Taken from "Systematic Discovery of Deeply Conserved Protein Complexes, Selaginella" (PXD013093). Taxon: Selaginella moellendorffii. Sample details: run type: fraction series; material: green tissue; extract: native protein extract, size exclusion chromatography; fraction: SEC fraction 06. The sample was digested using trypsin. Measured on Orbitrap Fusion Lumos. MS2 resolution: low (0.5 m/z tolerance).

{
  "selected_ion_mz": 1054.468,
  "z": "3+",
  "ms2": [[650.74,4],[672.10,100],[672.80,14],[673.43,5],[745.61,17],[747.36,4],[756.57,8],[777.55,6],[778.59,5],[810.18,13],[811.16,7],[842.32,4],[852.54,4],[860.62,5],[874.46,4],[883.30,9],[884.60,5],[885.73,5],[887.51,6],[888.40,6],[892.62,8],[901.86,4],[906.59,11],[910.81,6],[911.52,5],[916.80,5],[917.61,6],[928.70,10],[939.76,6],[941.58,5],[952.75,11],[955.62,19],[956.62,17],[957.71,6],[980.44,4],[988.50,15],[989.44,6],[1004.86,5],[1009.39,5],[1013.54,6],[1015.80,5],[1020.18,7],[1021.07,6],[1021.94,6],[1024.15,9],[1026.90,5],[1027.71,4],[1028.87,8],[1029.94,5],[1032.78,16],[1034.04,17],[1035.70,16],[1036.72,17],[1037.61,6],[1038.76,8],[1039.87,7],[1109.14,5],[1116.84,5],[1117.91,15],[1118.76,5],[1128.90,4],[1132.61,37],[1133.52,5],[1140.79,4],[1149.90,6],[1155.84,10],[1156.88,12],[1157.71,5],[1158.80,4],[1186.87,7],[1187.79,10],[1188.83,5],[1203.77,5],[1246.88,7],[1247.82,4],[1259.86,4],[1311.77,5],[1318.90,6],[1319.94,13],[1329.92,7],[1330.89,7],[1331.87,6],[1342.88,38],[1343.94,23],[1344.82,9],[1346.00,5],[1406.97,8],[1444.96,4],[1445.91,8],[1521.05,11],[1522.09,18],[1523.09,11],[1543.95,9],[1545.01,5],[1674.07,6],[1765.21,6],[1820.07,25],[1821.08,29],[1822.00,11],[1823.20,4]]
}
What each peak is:
- 777.55: y8
- 906.59: y9
- 1035.70: y10
- 1342.88: y13
- 672.10: y13^2+
- 745.61: y14^2+
- 810.18: y15^2+
- 952.75: y18^2+
- 1117.91: y22^2+
- 928.70: b9
- 1015.80: b10
- 1187.79: b12
- 1329.92: b14
- 1444.96: b15
- 1543.95: b16
- 1820.07: b18
- 1036.72: y20-18^2+
- 1188.83: b12 iso1
- 1343.94: y13 iso1
- 1545.01: b16 iso1
- 1821.08: b18 iso1
Peptide: LGLSIDDDVSGDAADVEM[Oxidation]PPLEEGNDAEGSK, probability 0.90
Share of listed intensity explained: 39% | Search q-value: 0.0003 | Observed mass: 3160.382 Da